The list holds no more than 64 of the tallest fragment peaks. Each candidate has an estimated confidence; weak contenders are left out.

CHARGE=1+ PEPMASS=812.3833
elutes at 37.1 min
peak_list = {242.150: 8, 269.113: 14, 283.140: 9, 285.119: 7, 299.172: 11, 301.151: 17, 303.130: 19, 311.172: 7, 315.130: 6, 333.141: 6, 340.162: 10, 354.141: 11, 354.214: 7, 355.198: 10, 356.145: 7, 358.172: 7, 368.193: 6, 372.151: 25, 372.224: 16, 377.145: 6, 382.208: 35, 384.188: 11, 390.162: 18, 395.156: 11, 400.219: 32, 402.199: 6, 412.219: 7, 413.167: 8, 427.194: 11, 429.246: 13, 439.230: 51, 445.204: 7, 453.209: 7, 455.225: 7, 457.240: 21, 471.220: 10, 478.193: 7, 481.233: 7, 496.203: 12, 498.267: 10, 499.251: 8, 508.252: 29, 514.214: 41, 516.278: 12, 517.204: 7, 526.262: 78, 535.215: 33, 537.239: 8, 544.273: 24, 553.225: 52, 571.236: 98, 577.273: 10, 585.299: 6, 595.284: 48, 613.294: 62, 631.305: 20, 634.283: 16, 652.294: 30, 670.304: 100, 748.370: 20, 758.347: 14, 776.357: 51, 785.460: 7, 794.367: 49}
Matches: {"AAVGTGSSY": 0.90}
Modifications: none
Theoretical neutral mass: 811.3712 Da
Backbone bonds with an ion: 7 of 8
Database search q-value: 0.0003
Protein match: Transcription factor JunB (JUNB, P17275)
Position in protein: 200-208
Organism: Homo sapiens
Marked peaks: 242.150 b3, 269.113 y2, 299.172 b4, 303.130 int. GTGS, 333.141 int. TGSS, 356.145 y3, 372.224 a5, 382.208 b5-H2O, 395.156 y4-H2O, 400.219 b5, 413.167 y4, 429.246 a6, 439.230 b6-H2O, 457.240 b6, 496.203 y5-H2O, 514.214 y5, 516.278 a7, 526.262 b7-H2O, 544.273 b7, 553.225 y6-H2O, 571.236 y6, 613.294 b8-H2O, 631.305 b8, 652.294 y7-H2O, 670.304 y7, 794.367 precursor-H2O

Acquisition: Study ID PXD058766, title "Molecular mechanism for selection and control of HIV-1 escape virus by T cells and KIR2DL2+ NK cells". The study's record names Homo sapiens and Human immunodeficiency virus 1. Recorded for this sample: strain: CD4.221-C*12:02; material: B lymphoblastoid cells; treatment: HIV-1 NL4-3 PolV472A infection; genotype: virus Pol V472A mutant; time: 3 days post infection; extract: HLA class I peptides (W6/32 immunoprecipitation); fraction: even fraction pool. The samples were not digested with a protease. Spectrometer: Q Exactive HF.